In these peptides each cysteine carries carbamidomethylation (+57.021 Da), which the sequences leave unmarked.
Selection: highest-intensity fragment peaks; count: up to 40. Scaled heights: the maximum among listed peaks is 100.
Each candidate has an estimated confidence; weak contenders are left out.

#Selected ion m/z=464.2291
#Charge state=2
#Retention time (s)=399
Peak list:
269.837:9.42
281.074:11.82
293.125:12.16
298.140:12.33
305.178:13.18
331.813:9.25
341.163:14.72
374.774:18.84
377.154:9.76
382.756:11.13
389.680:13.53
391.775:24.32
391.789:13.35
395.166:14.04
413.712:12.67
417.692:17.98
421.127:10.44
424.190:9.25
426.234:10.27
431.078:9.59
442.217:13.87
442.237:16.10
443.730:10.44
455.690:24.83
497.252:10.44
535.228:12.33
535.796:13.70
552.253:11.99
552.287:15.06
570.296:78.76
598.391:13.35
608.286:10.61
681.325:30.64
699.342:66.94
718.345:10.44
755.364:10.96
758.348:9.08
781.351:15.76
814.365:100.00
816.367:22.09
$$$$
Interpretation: LDEAGHGTK [0.99]
Mods: none | Elemental formula: C38H62N12O15 | Precursor mass error: -2.3 ppm | Cleavages seen: 6 of 8 | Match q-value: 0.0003 | Neutral mass: 926.444 Da | Order taken from the database: A4-G5, G7-T8
Peak identities:
305.178 → y3
341.163 → y7-H2O(2+)
395.166 → int. EAGH
442.237 → y4
552.287 → y6-H2O
570.296 → y6
681.325 → y7-H2O
699.342 → y7
781.351 → b8
814.365 → y8

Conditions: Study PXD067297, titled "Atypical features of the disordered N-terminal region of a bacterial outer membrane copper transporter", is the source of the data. Origin (species): Caulobacter vibrioides NA1000. Conditions of this sample: strain: NA1000; medium: PYE. Protein digestion was performed with trypsin. Instrument of acquisition: timsTOF Pro.